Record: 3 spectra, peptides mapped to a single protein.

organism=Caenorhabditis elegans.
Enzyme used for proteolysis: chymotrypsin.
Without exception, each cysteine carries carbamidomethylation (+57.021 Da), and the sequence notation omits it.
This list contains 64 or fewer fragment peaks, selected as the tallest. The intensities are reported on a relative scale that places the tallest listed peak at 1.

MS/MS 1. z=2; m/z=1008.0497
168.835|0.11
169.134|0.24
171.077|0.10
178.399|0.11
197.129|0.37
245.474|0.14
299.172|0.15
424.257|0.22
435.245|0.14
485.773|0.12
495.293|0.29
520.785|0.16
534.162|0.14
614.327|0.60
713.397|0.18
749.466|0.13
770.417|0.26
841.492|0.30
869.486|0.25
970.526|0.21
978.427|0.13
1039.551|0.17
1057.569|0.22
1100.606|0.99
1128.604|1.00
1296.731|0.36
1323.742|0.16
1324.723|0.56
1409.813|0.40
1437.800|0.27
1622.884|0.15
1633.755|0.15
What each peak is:
m/z 614.327: b6
m/z 713.397: b7
m/z 770.417: b8
m/z 869.486: b9
m/z 970.526: b10
m/z 485.773: b10^2
m/z 1057.569: b11
m/z 1128.604: b12
m/z 1324.723: b14
m/z 1437.800: b15
m/z 1622.884: b17
m/z 1039.551: b11-H2O
m/z 841.492: a9
m/z 1100.606: a12
m/z 1296.731: a14
m/z 1409.813: a15
m/z 169.134: int. PV-CO
m/z 197.129: int. PV
m/z 299.172: int. INA
m/z 424.257: int. PVIN
m/z 495.293: int. PVINA
Sequence: ARVTADVGVTSAPVINAAGVF, very strong

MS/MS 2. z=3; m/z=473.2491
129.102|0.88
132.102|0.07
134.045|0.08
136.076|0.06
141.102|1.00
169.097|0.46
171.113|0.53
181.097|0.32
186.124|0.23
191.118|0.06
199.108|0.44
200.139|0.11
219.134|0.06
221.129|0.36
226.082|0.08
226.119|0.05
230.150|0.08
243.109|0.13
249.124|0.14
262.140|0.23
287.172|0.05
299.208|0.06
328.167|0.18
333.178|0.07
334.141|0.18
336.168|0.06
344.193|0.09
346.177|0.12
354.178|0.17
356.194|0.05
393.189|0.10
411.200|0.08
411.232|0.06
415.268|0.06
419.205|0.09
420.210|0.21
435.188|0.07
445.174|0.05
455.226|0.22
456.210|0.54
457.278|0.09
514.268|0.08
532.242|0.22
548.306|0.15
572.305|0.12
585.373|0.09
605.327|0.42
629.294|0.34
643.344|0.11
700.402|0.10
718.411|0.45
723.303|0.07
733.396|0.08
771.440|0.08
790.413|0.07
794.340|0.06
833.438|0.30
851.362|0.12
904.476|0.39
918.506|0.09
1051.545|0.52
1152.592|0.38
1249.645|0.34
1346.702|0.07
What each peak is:
m/z 134.045: y1
m/z 262.140: y2
m/z 333.178: y3
m/z 420.210: y4
m/z 548.306: y5
m/z 605.327: y6
m/z 718.411: y7
m/z 833.438: y8
m/z 904.476: y9
m/z 1051.545: y10
m/z 1152.592: y11
m/z 1249.645: y12
m/z 1346.702: y13
m/z 169.097: b2
m/z 514.268: b5
m/z 700.402: y7-H2O
m/z 141.102: a2
m/z 171.113: int. LG
m/z 181.097: int. PT-H2O
m/z 186.124: int. GK
m/z 199.108: int. PT
m/z 200.139: int. AK
m/z 221.129: int. TF-CO
m/z 249.124: int. TF
m/z 287.172: int. KSA
m/z 299.208: int. LGK
m/z 328.167: int. PTF-H2O
m/z 334.141: int. FAD
m/z 344.193: int. GKSA
m/z 346.177: int. PTF
m/z 415.268: int. KSAK
m/z 435.188: int. TFAD
m/z 532.242: int. PTFAD
m/z 629.294: int. PPTFAD
Sequence: APPTFADLGKSAKD, very strong

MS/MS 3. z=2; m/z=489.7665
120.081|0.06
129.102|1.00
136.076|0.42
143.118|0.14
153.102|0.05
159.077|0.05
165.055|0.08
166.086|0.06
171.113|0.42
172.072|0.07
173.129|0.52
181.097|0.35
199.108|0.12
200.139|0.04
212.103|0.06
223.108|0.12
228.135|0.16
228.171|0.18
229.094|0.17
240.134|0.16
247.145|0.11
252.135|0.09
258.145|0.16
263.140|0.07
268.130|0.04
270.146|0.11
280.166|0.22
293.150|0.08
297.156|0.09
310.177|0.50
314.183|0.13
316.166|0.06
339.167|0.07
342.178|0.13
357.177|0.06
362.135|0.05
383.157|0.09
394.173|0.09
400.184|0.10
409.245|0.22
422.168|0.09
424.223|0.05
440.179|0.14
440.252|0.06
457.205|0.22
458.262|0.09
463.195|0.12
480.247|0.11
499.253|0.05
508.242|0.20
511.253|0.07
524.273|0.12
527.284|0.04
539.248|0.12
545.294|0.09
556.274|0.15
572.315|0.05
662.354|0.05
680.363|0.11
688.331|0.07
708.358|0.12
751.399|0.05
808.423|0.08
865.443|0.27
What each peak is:
m/z 310.177: y2
m/z 409.245: y3
m/z 524.273: y4
m/z 751.399: y6
m/z 808.423: y7
m/z 865.443: y8
m/z 171.113: b2
m/z 228.135: b3
m/z 342.178: b4
m/z 293.150: y2-NH3
m/z 424.223: y8-H2O^2
m/z 153.102: b2-H2O
m/z 143.118: a2
m/z 200.139: a3
m/z 314.183: a4
m/z 229.094: int. GGN
m/z 400.184: int. GNLD
m/z 136.076: Y immonium
Sequence: LGGNLDVKY, very strong

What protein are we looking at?
Probable voltage-dependent anion-selective channel (vdac-1, Q21752).

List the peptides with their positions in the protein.
APPTFADLGKSAKD (2-15), LGGNLDVKY (55-63), ARVTADVGVTSAPVINAAGVF (124-144).

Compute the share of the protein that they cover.
In residues: 44 of 283, or 16%.